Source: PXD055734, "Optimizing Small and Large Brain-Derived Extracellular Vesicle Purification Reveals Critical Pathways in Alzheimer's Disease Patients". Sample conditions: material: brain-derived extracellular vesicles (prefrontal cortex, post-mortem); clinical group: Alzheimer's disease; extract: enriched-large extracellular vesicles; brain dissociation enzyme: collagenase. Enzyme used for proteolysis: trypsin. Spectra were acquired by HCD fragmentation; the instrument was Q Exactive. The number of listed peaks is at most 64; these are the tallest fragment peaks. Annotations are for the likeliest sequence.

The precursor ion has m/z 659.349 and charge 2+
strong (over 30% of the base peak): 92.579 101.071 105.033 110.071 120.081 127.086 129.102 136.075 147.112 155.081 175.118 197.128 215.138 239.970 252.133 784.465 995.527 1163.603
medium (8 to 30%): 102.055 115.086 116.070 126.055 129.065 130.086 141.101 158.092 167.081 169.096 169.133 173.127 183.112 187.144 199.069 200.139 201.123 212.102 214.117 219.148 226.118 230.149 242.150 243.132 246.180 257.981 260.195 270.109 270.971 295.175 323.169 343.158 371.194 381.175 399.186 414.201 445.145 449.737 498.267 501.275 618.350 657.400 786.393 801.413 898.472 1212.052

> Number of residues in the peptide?
The peptide is 13 residues long.

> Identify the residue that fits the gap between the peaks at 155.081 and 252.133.
The step is 97.052; proline (P) has residue mass 97.053 and matches it.

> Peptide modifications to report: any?
No, there is none to report.

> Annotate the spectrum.
175.118 -> y1 +R; 801.413 -> y7; 898.472 -> y8 +P; 449.737 -> y8^2; 995.527 -> y9 +P; 498.267 -> y9^2; 1163.603 -> y11 +PA; 155.081 -> b2 +GP; 252.133 -> b3 +P; 323.169 -> b4 +A; 158.092 -> y1-17; 127.086 -> a2; 295.175 -> a4

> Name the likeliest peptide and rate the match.
- GPPAPPPNLTSNR - very high

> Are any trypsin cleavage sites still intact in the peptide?
None.

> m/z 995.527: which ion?
mz=995.527; ion=y9; description=the last 9 residues (PPPNLTSNR), charge 1+

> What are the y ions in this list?
y1, y7, y8, y9 and y11.

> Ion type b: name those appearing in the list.
b2, b3 and b4.